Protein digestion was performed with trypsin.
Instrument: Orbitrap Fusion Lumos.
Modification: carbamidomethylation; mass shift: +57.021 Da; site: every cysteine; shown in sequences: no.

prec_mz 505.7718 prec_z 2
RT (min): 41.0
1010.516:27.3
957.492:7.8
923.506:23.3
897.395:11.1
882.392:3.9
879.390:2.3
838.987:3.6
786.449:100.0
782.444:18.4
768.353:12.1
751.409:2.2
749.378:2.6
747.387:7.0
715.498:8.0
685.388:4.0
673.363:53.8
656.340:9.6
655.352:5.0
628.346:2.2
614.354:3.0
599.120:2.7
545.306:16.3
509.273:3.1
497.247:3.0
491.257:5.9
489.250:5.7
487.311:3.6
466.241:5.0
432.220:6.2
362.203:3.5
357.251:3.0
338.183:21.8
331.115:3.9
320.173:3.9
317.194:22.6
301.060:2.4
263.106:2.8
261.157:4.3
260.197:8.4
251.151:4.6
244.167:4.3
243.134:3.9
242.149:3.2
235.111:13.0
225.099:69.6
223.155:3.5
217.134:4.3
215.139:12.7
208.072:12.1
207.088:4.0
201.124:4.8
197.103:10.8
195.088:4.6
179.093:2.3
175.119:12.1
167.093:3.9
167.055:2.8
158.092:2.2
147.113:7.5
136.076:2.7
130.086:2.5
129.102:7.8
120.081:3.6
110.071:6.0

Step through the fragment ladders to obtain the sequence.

The precursor m/z of 505.7718 at charge 2+ translates to a neutral mass of 1009.529 Da.

y series, C-terminal residue first, counted from water plus a proton (19.018):
y1 175.119: +156.101 = R
y3 317.194: +142.075 = tentatively A + A
y4 432.220: +115.026 = D
y5 545.306: +113.086 = L/I
y6 673.363: +128.057 = Q
y7 786.449: +113.086 = L/I
y8 923.506: +137.057 = H
Taking the last y ion from MH+ leaves 87.03 = S

In the b series, reading runs from the N-terminus and begins at a proton (1.007):
b2 225.099: +224.092 = a gap, perhaps H + S
b3 338.183: +113.084 = L/I
b4 466.241: +128.058 = Q

That gives SHLQLD[142.075 Da]R; these steps do not settle the rest. Any L could be I.

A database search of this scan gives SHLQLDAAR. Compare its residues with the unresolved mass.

Gap 142.075 -> AA (142.074)
Calculated mass 1009.530 Da; observed 1009.529 Da.

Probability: 0.99
Interpreted peaks:
175.119 → y1+
317.194 → y3+
432.220 → y4+
545.306 → y5+
673.363 → y6+
786.449 → y7+
923.506 → y8+
225.099 → b2+
338.183 → b3+
466.241 → b4+
158.092 → y1-NH3+
655.352 → y6-H2O+
656.340 → y6-NH3+
207.088 → b2-H2O+
320.173 → b3-H2O+
197.103 → a2+
223.155 → int. HL-CO
242.149 → int. LQ
251.151 → int. HL
110.071 → Imm-H
Probably co-isolated: LEGSDFTNK (2+, m/z 505.74): y1+ 147.113, b2+ 243.134, y2+ 261.157, y3+ 362.203, y4+ 509.273, y7+ 768.353, y8+ 897.395